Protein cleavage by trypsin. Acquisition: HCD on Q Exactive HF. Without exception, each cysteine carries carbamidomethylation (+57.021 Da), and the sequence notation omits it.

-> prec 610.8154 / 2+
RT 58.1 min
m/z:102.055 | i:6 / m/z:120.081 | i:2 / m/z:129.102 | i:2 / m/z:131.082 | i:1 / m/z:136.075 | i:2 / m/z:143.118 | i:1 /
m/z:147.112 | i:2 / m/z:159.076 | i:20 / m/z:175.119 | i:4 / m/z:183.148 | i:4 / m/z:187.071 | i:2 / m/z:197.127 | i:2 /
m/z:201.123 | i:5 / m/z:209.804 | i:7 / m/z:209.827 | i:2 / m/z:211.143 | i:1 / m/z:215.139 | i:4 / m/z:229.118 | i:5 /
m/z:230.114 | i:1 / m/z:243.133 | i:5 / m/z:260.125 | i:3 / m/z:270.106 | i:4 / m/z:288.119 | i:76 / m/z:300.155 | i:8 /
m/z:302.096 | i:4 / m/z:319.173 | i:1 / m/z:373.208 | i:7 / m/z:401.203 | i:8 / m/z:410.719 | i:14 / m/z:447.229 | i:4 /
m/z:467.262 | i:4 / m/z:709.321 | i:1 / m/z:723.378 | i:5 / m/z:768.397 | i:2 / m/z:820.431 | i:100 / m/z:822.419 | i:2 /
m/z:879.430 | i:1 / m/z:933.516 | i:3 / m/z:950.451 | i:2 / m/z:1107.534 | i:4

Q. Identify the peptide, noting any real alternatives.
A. TGEIPLYQSGR [99%]

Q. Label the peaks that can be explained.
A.
imm E	102.055
a2	131.082
imm Y	136.075
b2	159.076
y1	175.119
int(IP-CO)	183.148
int(GE)	187.071
int(IP)	211.143
int(EI-CO)	215.139
int(EI)	243.133
a3	260.125
b3-H2O	270.106
b3	288.119
int(GEI)	300.155
y3	319.173
a4	373.208
b4	401.203
y7++	410.719
y4	447.229
y8++	467.262
y6	723.378
y7	820.431
y8	933.516

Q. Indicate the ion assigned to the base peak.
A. m/z 820.431 is due to y7, that is, the last 7 residues (PLYQSGR), charge 1+.